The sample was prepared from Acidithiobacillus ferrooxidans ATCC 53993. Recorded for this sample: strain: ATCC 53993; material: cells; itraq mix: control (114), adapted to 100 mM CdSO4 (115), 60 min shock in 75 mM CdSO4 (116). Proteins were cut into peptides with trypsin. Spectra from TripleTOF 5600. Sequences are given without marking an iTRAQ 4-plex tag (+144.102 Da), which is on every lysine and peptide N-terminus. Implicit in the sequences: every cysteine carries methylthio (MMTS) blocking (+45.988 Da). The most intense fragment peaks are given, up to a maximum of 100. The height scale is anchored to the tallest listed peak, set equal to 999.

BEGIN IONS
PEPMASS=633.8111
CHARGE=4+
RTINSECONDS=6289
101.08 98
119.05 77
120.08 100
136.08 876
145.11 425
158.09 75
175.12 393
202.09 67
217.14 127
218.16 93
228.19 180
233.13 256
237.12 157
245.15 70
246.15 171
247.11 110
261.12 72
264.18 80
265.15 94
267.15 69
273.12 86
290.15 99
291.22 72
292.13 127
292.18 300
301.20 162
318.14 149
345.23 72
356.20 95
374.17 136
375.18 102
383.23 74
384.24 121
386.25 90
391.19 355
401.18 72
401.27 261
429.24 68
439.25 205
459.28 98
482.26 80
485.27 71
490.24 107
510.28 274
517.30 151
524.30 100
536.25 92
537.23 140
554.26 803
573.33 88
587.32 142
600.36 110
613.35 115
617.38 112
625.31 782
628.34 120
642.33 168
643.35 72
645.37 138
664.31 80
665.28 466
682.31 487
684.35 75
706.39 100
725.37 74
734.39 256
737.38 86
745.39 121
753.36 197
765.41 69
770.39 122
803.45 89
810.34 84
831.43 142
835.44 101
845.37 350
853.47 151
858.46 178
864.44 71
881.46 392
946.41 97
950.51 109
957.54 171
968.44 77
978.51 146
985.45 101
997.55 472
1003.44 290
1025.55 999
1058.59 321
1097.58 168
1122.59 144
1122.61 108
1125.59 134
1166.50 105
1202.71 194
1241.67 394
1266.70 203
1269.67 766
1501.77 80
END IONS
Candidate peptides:
1) FFADQKPFPYGTYQYTDR [very high]
Modified residues: only the fixed ones | Chemical formula: C115[13C]6H166N26[15N]2O32 | Calculated monoisotopic mass: 2531.2365 Da | Bond coverage: 17 of 17 | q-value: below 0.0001 | Taxon: Acidithiobacillus ferrooxidans | Neutral mass: 2531.215 Da | Order not fixed by the main ion series: none
Assignments:
175.12 → y1
290.15 → y2
391.19 → y3
554.26 → y4
682.31 → y5
845.37 → y6
946.41 → y7
1003.44 → y8
1166.50 → y9
292.18 → b1
439.25 → b2
510.28 → b3
625.31 → b4
753.36 → b5
1025.55 → b6
1122.61 → b7
1269.67 → b8
765.41 → b10++
158.09 → y1-NH3
273.12 → y2-NH3
374.17 → y3-NH3
536.25 → y4-H2O
537.23 → y4-NH3
664.31 → y5-H2O
665.28 → y5-NH3
985.45 → y8-H2O
835.44 → b12-H2O++
264.18 → a1
725.37 → a5
261.12 → PY internal
292.13 → YQ internal
318.14 → PYG internal
120.08 → F immonium
136.08 → Y immonium